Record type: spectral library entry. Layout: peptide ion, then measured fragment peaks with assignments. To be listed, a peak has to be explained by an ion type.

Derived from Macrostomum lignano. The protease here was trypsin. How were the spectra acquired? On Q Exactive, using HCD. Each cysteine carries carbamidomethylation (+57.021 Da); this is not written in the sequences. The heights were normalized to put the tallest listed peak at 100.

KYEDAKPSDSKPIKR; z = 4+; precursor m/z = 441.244
101.108 7 a1
102.055 12 Imm-E
112.087 7 Imm-R-17
136.076 37 Imm-Y
175.119 48 y1
200.140 11 y3-17^2+
257.179 36 y4^2+
275.139 9 b2-17
300.119 16 PSD internal
303.214 13 y2
343.202 21 y9^3+
364.743 12 y6^2+
387.151 9 PSDS internal
408.140 9 YED internal
416.298 15 y3
465.773 24 y8^2+
513.351 100 y4
514.298 57 y9^2+
515.246 9 PSDSK internal
519.210 10 b4-17
536.236 12 b4
590.252 13 b5-17
607.274 9 b5
728.476 11 y6
843.503 7 y7
930.535 9 y8
Certainty: 0.99